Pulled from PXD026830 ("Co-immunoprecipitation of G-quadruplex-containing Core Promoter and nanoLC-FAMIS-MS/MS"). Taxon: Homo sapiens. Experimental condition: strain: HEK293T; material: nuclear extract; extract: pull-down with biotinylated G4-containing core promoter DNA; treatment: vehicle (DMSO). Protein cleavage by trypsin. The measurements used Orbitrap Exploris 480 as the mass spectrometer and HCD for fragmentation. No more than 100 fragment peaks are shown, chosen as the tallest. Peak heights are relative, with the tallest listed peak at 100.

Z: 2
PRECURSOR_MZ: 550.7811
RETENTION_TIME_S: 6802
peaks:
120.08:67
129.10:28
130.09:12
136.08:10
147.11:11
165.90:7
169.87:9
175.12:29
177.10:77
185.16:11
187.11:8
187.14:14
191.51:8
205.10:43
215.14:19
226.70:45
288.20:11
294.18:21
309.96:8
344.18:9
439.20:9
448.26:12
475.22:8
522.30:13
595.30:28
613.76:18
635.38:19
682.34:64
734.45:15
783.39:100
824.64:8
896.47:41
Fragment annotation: y1+ +R = 175.12 | y4+ +SFW = 595.30 | y5+ +S = 682.34 | y6+ +T = 783.39 | y7+ +L = 896.47 | b2+ +GF = 205.10 | y2-NH3+ = 344.18 | a2+ = 177.10 | internal-LT-CO = 187.14 | internal-LT = 215.14 | imm. F = 120.08
Putative IDs: {"GFLTSSFWR": "99%"}
Elemental formula: C53H73N13O13
Calculated mass: 1099.5451 Da
Precursor mass error: +2.3 ppm
Intensity explained: 63%
Cleavages seen: 5 of 8
Source protein: mRNA export factor GLE1 (GLE1, Q53GS7)
Protein positions: 689-697
Precursor neutral mass: 1099.548 Da
Order taken from the database: G1-F2, S6-W8